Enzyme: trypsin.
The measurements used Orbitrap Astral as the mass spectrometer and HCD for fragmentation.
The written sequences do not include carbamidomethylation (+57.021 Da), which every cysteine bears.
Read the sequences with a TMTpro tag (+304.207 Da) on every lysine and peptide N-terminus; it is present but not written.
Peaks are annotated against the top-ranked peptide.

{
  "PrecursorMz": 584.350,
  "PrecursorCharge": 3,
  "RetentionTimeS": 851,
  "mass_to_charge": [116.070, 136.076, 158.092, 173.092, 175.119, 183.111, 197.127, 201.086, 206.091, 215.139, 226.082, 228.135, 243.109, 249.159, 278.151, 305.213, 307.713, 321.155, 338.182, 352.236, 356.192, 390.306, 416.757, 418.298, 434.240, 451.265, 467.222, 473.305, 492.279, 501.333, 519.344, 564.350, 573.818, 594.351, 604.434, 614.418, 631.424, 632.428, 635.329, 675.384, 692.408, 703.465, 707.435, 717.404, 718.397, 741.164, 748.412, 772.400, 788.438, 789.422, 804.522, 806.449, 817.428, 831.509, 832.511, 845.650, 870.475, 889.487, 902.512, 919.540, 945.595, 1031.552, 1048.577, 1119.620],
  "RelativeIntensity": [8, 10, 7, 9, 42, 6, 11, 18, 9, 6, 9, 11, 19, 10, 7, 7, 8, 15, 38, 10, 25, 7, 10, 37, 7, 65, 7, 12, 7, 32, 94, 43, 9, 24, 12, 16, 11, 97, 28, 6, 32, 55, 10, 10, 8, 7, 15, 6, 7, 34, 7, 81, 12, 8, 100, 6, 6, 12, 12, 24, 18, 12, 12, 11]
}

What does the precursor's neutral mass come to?
Evaluating 3 × (m/z − 1.00728) gives 1750.028 Da.

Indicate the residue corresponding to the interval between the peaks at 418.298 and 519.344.
The distance between the peaks is 101.046, which fits the residue mass of threonine (T), 101.048.

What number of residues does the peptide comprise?
Residue count: 12.

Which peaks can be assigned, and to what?
175.119: y1, 338.182: y2, 451.265: y3, 564.350: y4, 692.408: y5, 806.449: y6, 919.540: y7, 1048.577: y8, 1119.620: y9, 418.298: b1, 519.344: b2, 632.428: b3, 703.465: b4, 832.511: b5, 945.595: b6, 158.092: y1-NH3, 321.155: y2-NH3, 434.240: y3-NH3, 675.384: y5-NH3, 789.422: y6-NH3, 902.512: y7-NH3, 1031.552: y8-NH3, 501.333: b2-H2O, 614.418: b3-H2O, 390.306: a1, 604.434: a3, 173.092: int(AE-CO), 197.127: int(TL-H2O), 201.086: int(AE), 215.139: int(TL), 228.135: int(LN), 243.109: int(NQ), 356.192: int(LNQ), 136.076: immonium Y, 305.213: cleaved tag

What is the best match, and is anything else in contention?
LTLAELNQILYR 99%
Likely interfering peptide: SNEILTAIIQGMR [z=3] - 635.329: b3, 717.404: y6, 748.412: b4, 788.438: y7, 889.487: y8